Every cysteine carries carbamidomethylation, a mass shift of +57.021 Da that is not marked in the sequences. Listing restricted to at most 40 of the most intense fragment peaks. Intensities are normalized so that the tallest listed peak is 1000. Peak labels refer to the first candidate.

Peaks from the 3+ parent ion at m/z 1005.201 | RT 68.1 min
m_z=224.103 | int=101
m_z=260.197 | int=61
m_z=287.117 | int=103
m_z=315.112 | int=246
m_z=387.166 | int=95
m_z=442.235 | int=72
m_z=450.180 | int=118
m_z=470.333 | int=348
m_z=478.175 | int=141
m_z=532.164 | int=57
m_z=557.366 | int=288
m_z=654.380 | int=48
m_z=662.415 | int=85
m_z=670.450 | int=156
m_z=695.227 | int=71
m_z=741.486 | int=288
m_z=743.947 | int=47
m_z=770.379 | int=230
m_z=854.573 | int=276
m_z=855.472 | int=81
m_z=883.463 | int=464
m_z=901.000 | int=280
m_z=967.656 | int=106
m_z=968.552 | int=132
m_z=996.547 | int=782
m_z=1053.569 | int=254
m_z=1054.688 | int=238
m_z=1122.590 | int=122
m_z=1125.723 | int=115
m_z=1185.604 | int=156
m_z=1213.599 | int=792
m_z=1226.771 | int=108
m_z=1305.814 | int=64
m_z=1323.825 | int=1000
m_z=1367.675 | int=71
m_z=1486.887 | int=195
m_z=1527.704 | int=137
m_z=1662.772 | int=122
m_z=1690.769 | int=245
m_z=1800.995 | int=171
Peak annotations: 260.197 = y2 +LK | 470.333 = y4 +PL | 557.366 = y5 +S | 670.450 = y6 +L | 741.486 = y7 +A | 854.573 = y8 +L | 967.656 = y9 +L | 1054.688 = y10 +S | 1125.723 = y11 +A | 1226.771 = y12 +T | 1323.825 = y13 +P | 662.415 = y13^2 | 1486.887 = y14 +Y | 743.947 = y14^2 | 1800.995 = y17 +PGC | 901.000 = y17^2 | 770.379 = b7 | 883.463 = b8 +L | 442.235 = b8^2 | 996.547 = b9 +I | 1053.569 = b10 +G | 1213.599 = b11 +C | 1367.675 = b13 +PG | 1527.704 = b14 +C | 1690.769 = b15 +Y | 1305.814 = y13-H2O | 855.472 = a8 | 968.552 = a9 | 1185.604 = a11 | 1662.772 = a15 | 315.112 = internal GCP | 478.175 = internal PGCY
Sequence: DAIRDAQLIGCPGCYPTASLLALSPLLK
Conf.: high, 99%
Close rivals: n/a
Modifications: only the fixed ones; Bond coverage: 18 of 27; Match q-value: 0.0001; Source protein: N-acetyl-gamma-glutamyl-phosphate reductase (argC, P54899); Taxon: Synechocystis sp.; Measured neutral mass: 3012.581 Da

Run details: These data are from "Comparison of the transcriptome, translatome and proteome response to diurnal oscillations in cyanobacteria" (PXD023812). This sample is of Synechocystis sp. PCC 6803 substr. GT-I origin. Sample conditions: strain: PCC 6803 substrain GT-I; material: cells; medium: BG-11; setting: turbidostat photobioreactor, artificial day-night light regime, 7% CO2. Protease used: trypsin. Setup: Q Exactive HF, HCD.